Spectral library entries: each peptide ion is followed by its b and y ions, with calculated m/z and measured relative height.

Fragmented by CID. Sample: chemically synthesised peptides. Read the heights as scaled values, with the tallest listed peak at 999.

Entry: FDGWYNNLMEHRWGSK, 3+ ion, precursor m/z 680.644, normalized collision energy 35
#1 767.865:999 [y12++]
#2 889.415:984 [y14++]
#3 946.928:233 [y15++]
#4 947.410:233 [b15++]
#5 860.904:139 [y13++]
#6 669.267:90 [b5]
#7 263.103:72 [b2]
#8 629.311:60 [y10++]
#9 686.333:40 [y11++]
#10 506.203:40 [b4]
#11 320.124:32 [b3]
#12 770.406:29 [y6]
#13 572.290:27 [y9++]
#14 704.293:25 [b11++]
#15 477.246:24 [y4]
#16 515.748:20 [y8++]
#17 875.383:19 [b13++]
#18 450.228:18 [y7++]
#19 633.347:16 [y5]
#20 899.448:14 [y7]
#21 385.706:12 [y6++]
#22 783.310:12 [b6]
#23 1030.489:10 [y8]
#24 782.344:8 [b12++]
#25 897.353:7 [b7]
#26 903.894:6 [b14++]
#27 1010.437:5 [b8]
#28 234.145:4 [y2]
#29 1143.573:3 [y9]
#30 1270.520:3 [b10]
#31 291.166:1 [y3]
#32 1407.579:1 [b11]
#33 1257.616:1 [y10]
#34 317.177:1 [y5++]
#35 1141.477:1 [b9]

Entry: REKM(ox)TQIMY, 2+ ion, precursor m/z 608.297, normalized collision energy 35
#1 517.760:999 [b8++]
#2 452.239:742 [b7++]
#3 903.472:721 [b7]
#4 790.388:339 [b6]
#5 313.122:327 [y2]
#6 286.151:161 [b2]
#7 561.281:157 [b4]
#8 414.246:140 [b3]
#9 426.206:94 [y3]
#10 554.264:58 [y4]
#11 662.329:54 [b5]
#12 395.697:51 [b6++]
#13 930.442:38 [y7]
#14 1034.512:38 [b8]
#15 331.668:33 [b5++]
#16 182.081:33 [y1]
#17 655.312:22 [y5]
#18 281.144:14 [b4++]
#19 802.347:14 [y6]
#20 530.246:8 [y8++]
#21 1059.485:7 [y8]

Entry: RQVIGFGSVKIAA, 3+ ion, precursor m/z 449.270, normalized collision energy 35
#1 628.877:999 [b12++]
#2 593.359:508 [b11++]
#3 554.341:260 [b5]
#4 351.208:256 [b6++]
#5 645.393:240 [y7]
#6 497.319:200 [b4]
#7 423.235:190 [b8++]
#8 379.719:183 [b7++]
#9 425.245:171 [y9++]
#10 501.340:164 [y5]
#11 384.235:157 [b3]
#12 588.372:147 [y6]
#13 402.271:144 [y4]
#14 701.409:144 [b6]
#15 323.200:128 [y7++]
#16 396.734:93 [y8++]
#17 536.817:88 [b10++]
#18 294.689:88 [y6++]
#19 472.769:76 [b9++]
#20 249.163:62 [b4++]
#21 277.674:46 [b5++]
#22 161.092:41 [y2]
#23 758.431:38 [b7]
#24 849.483:22 [y9]
#25 251.173:17 [y5++]
#26 274.176:16 [y3]
#27 595.351:15 [y12++]
#28 481.787:14 [y10++]
#29 285.167:10 [b2]
#30 792.461:10 [y8]
#31 845.463:9 [b8]
#32 944.531:8 [b9]
#33 531.321:7 [y11++]
#34 143.087:6 [b2++]
#35 192.621:5 [b3++]
#36 1072.626:1 [b10]

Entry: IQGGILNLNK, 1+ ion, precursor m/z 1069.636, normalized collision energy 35
#1 828.494:999 [y8]
#2 601.367:405 [y5]
#3 809.488:339 [b8]
#4 488.283:299 [y4]
#5 923.531:174 [b9]
#6 696.404:159 [b7]
#7 771.472:129 [y7]
#8 469.277:104 [b5]
#9 582.361:79 [b6]
#10 714.451:52 [y6]
#11 956.552:49 [y9]
#12 356.193:38 [b4]
#13 374.240:31 [y3]

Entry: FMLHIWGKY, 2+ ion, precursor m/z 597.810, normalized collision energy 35
#1 507.273:999 [b8++]
#2 642.343:327 [b5]
#3 553.277:305 [y4]
#4 916.504:276 [y7]
#5 367.198:275 [y3]
#6 828.423:259 [b6]
#7 885.444:245 [b7]
#8 803.420:239 [y6]
#9 1013.539:180 [b8]
#10 666.361:162 [y5]
#11 279.116:153 [b2]
#12 529.259:141 [b4]
#13 458.756:139 [y7++]
#14 182.081:110 [y1]
#15 524.276:83 [y8++]
#16 402.214:57 [y6++]
#17 310.176:40 [y2]
#18 1047.544:19 [y8]
#19 443.226:16 [b7++]
#20 277.142:7 [y4++]
#21 333.684:4 [y5++]

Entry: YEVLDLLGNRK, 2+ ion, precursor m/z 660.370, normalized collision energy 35
#1 700.446:999 [y6]
#2 474.278:974 [y4]
#3 815.473:871 [y7]
#4 514.317:832 [y9++]
#5 293.113:829 [b2]
#6 587.317:678 [b10++]
#7 587.362:678 [y5]
#8 928.557:650 [y8]
#9 392.182:486 [b3]
#10 620.293:411 [b5]
#11 1027.626:360 [y9]
#12 733.377:221 [b6]
#13 464.782:156 [y8++]
#14 505.266:115 [b4]
#15 578.838:114 [y10++]
#16 846.461:111 [b7]
#17 417.257:89 [y3]
#18 294.185:88 [y5++]
#19 1173.626:73 [b10]
#20 408.240:49 [y7++]
#21 350.727:42 [y6++]
#22 303.214:42 [y2]
#23 903.482:24 [b8]
#24 1156.668:16 [y10]
#25 1017.525:7 [b9]

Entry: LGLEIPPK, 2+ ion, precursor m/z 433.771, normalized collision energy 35
#1 341.218:999 [y3]
#2 526.324:438 [b5]
#3 753.451:405 [y7]
#4 583.345:366 [y5]
#5 696.429:366 [y6]
#6 454.302:297 [y4]
#7 348.718:287 [y6++]
#8 413.239:254 [b4]
#9 171.113:121 [b2]
#10 284.197:91 [b3]
#11 244.166:87 [y2]
#12 623.376:68 [b6]
#13 720.429:33 [b7]
#14 147.113:24 [y1]
#15 377.229:9 [y7++]
#16 292.176:2 [y5++]

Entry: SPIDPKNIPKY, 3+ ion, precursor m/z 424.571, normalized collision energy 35
#1 413.203:999 [b4]
#2 407.229:157 [y3]
#3 430.255:139 [y7++]
#4 544.311:109 [y9++]
#5 634.356:68 [y5]
#6 545.816:36 [b10++]
#7 182.081:33 [y1]
#8 319.679:21 [b6++]
#9 185.092:21 [b2]
#10 592.837:20 [y10++]
#11 520.313:20 [y4]
#12 310.176:19 [y2]
#13 487.769:16 [y8++]
#14 762.451:15 [y6]
#15 381.729:11 [y6++]
#16 433.243:10 [b8++]
#17 298.176:10 [b3]
#18 638.351:8 [b6]
#19 752.394:4 [b7]
#20 317.682:4 [y5++]
#21 859.504:2 [y7]
#22 260.660:2 [y4++]
#23 865.478:2 [b8]
#24 204.118:1 [y3++]
#25 510.256:1 [b5]

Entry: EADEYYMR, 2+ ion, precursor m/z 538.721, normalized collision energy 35
#1 469.223:999 [y3]
#2 632.286:749 [y4]
#3 306.159:627 [y2]
#4 175.119:155 [y1]
#5 876.356:144 [y6]
#6 438.681:99 [y6++]
#7 761.329:90 [y5]
#8 608.220:32 [b5]
#9 445.157:29 [b4]
#10 201.087:24 [b2]
#11 902.324:18 [b7]
#12 771.283:13 [b6]
#13 381.168:11 [y5++]
#14 316.114:10 [b3]
#15 947.393:3 [y7]
#16 474.200:3 [y7++]

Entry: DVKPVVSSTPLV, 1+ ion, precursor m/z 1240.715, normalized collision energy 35
#1 913.499:999 [b9]
#2 1125.688:744 [y11]
#3 898.524:363 [y9]
#4 1123.636:315 [b11]
#5 638.387:265 [b6]
#6 1026.619:262 [y10]
#7 725.419:142 [b7]
#8 812.451:132 [b8]
#9 539.319:59 [b5]
#10 702.403:44 [y7]
#11 1010.552:26 [b10]
#12 440.250:11 [b4]
#13 429.271:11 [y4]
#14 603.335:10 [y6]
#15 801.472:4 [y8]
#16 516.303:3 [y5]
#17 343.198:1 [b3]

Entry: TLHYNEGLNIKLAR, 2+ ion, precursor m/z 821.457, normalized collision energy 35
#1 714.391:999 [y12++]
#2 714.462:999 [y6]
#3 1127.653:312 [y10]
#4 1290.716:267 [y11]
#5 884.568:217 [y8]
#6 487.335:124 [y4]
#7 352.198:122 [b3]
#8 1013.610:112 [y9]
#9 758.347:93 [b6]
#10 645.862:79 [y11++]
#11 1155.579:71 [b10]
#12 1467.795:52 [b13]
#13 1042.495:51 [b9]
#14 928.452:49 [b8]
#15 515.261:48 [b4]
#16 734.401:43 [b13++]
#17 629.304:42 [b5]
#18 600.419:41 [y5]
#19 359.240:40 [y3]
#20 1283.674:36 [b11]
#21 698.883:30 [b12++]
#22 827.546:25 [y7]
#23 464.730:19 [b8++]
#24 1396.758:16 [b12]
#25 507.309:15 [y9++]
#26 246.156:14 [y2]
#27 1427.775:14 [y12]
#28 564.330:12 [y10++]
#29 578.293:10 [b10++]
#30 642.341:10 [b11++]
#31 414.277:9 [y7++]
#32 408.188:4 [b7++]
#33 521.751:4 [b9++]
#34 815.368:2 [b7]

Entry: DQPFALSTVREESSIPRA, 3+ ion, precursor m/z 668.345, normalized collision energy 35
#1 880.471:999 [y16++]
#2 244.093:108 [b2]
#3 630.357:102 [y6]
#4 758.410:95 [y14++]
#5 722.891:62 [y13++]
#6 559.251:59 [b5]
#7 831.944:54 [y15++]
#8 572.309:41 [y10++]
#9 622.817:39 [b11++]
#10 622.833:39 [y11++]
#11 687.338:35 [b12++]
#12 759.367:35 [b7]
#13 759.400:35 [y7]
#14 543.325:32 [y5]
#15 343.209:32 [y3]
#16 522.775:28 [y9++]
#17 558.296:22 [b10++]
#18 730.854:21 [b13++]
#19 888.442:19 [y8]
#20 830.912:16 [b15++]
#21 774.370:15 [b14++]
#22 488.214:14 [b4]
#23 456.293:13 [y4]
#24 860.415:13 [b8]
#25 959.483:8 [b9]
#26 341.146:7 [b3]
#27 957.489:6 [b17++]
#28 944.500:4 [y17++]
#29 272.166:4 [y5++]
#30 380.203:3 [y7++]
#31 672.335:3 [b6]
#32 246.156:3 [y2]
#33 1115.584:2 [b10]
#34 1044.543:2 [y9]
#35 1244.627:1 [b11]
#36 1244.659:1 [y11]
#37 1143.612:1 [y10]
#38 666.349:1 [y12++]
#39 1331.691:1 [y12]
#40 1460.702:1 [b13]
#41 1373.670:1 [b12]

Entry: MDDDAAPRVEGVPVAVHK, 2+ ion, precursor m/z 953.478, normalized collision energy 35
#1 1622.784:999 [b16]
#2 935.531:871 [y9]
#3 1256.558:795 [b12]
#4 880.425:744 [b17++]
#5 830.444:724 [y16++]
#6 715.417:539 [y14++]
#7 772.931:391 [y15++]
#8 650.398:379 [y6]
#9 1100.468:234 [b10]
#10 1523.716:196 [b15]
#11 762.362:189 [b15++]
#12 806.488:159 [y8]
#13 1452.679:151 [b14]
#14 1287.753:133 [y12]
#15 644.380:93 [y12++]
#16 872.357:90 [b8]
#17 454.277:71 [y4]
#18 811.896:64 [b16++]
#19 726.843:62 [b14++]
#20 679.899:52 [y13++]
#21 1034.599:50 [y10]
#22 716.256:47 [b7]
#23 619.203:42 [b6]
#24 595.854:41 [y11++]
#25 1190.700:40 [y11]
#26 284.172:37 [y2]
#27 1157.489:35 [b11]
#28 468.269:32 [y9++]
#29 383.240:30 [y3]
#30 1353.610:29 [b13]
#31 486.216:27 [b9++]
#32 1358.790:22 [y13]
#33 477.129:20 [b4]
#34 1759.843:18 [b17]
#35 1429.827:17 [y14]
#36 749.467:14 [y7]
#37 971.425:12 [b9]
#38 677.309:11 [b13++]
#39 362.102:10 [b3]
#40 548.166:9 [b5]
#41 550.737:9 [b10++]
#42 553.346:9 [y5]
#43 1544.854:7 [y15]